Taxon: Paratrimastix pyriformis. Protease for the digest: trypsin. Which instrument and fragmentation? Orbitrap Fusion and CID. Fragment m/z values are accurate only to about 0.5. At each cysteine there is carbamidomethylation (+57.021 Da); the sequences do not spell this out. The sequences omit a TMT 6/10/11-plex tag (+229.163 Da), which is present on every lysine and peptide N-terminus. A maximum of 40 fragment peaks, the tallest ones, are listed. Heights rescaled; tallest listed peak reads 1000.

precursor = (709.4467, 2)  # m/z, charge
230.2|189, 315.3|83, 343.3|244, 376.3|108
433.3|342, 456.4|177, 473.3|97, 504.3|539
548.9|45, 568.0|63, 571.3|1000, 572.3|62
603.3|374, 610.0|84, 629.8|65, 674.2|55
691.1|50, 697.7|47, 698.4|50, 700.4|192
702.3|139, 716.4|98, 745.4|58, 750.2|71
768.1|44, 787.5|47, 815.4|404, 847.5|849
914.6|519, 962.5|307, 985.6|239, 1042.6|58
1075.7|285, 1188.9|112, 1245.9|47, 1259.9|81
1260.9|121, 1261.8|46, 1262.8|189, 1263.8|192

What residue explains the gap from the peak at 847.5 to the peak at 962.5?
Gap: 115.0 | Match: aspartate (D) | Residue mass: 115.0

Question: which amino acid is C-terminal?
K (lysine).

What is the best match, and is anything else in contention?
LIDMLVAGK
Match probability: 99%
Other candidates: nothing close

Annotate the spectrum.
376.3 is y1 | 433.3 is y2 | 504.3 is y3 | 603.3 is y4 | 716.4 is y5 | 847.5 is y6 | 962.5 is y7 | 1075.7 is y8 | 343.3 is b1 | 456.4 is b2 | 571.3 is b3 | 702.3 is b4 | 815.4 is b5 | 914.6 is b6 | 985.6 is b7 | 1042.6 is b8 | 698.4 is y5-18 | 315.3 is a1 | 787.5 is a5 | 700.4 is precursor-18^2 | 572.3 is b3 13C

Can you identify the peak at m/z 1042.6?
m/z 1042.6 = b8; the first 8 residues (LIDMLVAG), charge 1+.

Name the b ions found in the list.
b1, b2, b3, b4, b5, b6, b7 and b8.

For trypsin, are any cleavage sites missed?
None were missed.